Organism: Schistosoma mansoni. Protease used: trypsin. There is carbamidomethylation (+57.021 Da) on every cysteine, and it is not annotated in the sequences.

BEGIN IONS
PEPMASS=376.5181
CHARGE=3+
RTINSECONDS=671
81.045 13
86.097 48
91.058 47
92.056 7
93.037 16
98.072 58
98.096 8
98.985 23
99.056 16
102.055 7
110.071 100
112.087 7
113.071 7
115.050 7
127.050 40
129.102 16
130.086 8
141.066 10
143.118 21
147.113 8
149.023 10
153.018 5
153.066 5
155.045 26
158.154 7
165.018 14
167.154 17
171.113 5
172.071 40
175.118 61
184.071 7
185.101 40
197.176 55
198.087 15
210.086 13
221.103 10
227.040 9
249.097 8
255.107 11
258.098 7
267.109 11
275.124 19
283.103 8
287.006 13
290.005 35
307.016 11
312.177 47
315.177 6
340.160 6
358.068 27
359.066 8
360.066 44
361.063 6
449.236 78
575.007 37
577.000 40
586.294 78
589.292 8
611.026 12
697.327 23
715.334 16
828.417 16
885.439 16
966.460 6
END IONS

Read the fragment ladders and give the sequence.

The precursor at m/z 376.5181, charge 3+, has a neutral mass of 1126.532 Da.

From a start of water plus a proton (19.018), the y ions read from the C-terminal end:
y1 175.118: +156.100 = R
y2 312.177: +137.059 = H
y3 449.236: +137.059 = H
y4 586.294: +137.058 = H
y5 715.334: +129.040 = E
y6 828.417: +113.083 = L/I
y7 885.439: +57.022 = G
From the final y ion to the whole peptide (MH+): 242.10 = a gap consistent with N + Q

Together the steps give <gap 242.10>GLEHHHR, with each open stretch written as its mass. L stands for leucine or isoleucine, which have the same mass.

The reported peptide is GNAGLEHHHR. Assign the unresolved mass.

GNA weighs 242.102, for the gap of 242.10.
The whole peptide comes to 1126.538 Da, against 1126.532 measured.

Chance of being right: 0.99
Explained peaks: 110.071 [immonium H]; 586.294 [y4+]; 449.236 [y3+]; 175.118 [y1+]; 86.097 [immonium L/I]; 312.177 [y2+]; 172.071 [b2+]; 155.045 [b2-NH3+]; 697.327 [y5-H2O+]; 143.118 [internal-GL-CO]; 275.124 [internal-HH]; 885.439 [y7+]; 828.417 [y6+]; 715.334 [y5+]; 267.109 [internal-EH]; 283.103 [b4-NH3+]; 249.097 [internal-EH-H2O]; 112.087 [immonium R-NH3]; 102.055 [immonium E]; 340.160 [b7++]; 171.113 [internal-GL]